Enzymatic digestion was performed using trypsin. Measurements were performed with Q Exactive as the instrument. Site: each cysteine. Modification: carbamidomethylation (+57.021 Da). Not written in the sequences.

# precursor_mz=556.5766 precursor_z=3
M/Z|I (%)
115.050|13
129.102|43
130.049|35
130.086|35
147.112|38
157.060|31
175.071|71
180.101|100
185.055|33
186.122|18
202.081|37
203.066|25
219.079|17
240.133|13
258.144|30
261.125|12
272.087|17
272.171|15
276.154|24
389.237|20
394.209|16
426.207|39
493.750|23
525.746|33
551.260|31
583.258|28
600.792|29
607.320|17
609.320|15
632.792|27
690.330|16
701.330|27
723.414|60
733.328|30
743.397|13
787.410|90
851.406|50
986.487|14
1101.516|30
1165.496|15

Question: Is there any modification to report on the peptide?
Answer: Yes, the peptide bears oxidation on M9.

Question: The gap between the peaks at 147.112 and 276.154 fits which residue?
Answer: Subtraction gives 129.042, which matches the residue mass of glutamate (E) (129.043).

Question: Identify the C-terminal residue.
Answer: Residue: lysine (K).

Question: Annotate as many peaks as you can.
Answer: {"147.112": "y1", "276.154": "y2", "389.237": "y3", "525.746": "y8 2+", "583.258": "y9 2+", "632.792": "y10 2+", "733.328": "y12 2+", "203.066": "b2", "129.102": "y1-H2O", "130.086": "y1-NH3", "258.144": "y2-H2O", "743.397": "y6-CH4SO", "986.487": "y8-CH4SO", "493.750": "y8-CH4SO 2+", "1101.516": "y9-CH4SO", "551.260": "y9-CH4SO 2+", "600.792": "y10-CH4SO 2+", "701.330": "y12-CH4SO 2+", "185.055": "b2-H2O", "272.087": "b3-H2O", "175.071": "a2"}

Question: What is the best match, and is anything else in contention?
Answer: DSSNVDNEM(+15.99)RDIEK
Certainty: 99%

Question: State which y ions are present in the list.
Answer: y1, y2, y3, y8, y9, y10 and y12.

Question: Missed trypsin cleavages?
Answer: 1 (after R10).

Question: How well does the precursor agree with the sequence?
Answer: Computed m/z 556.5774, giving -1.5 ppm error.

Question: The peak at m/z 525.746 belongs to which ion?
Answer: m/z 525.746 represents y8 2+, namely the last 8 residues (NEMRDIEK), charge 2+.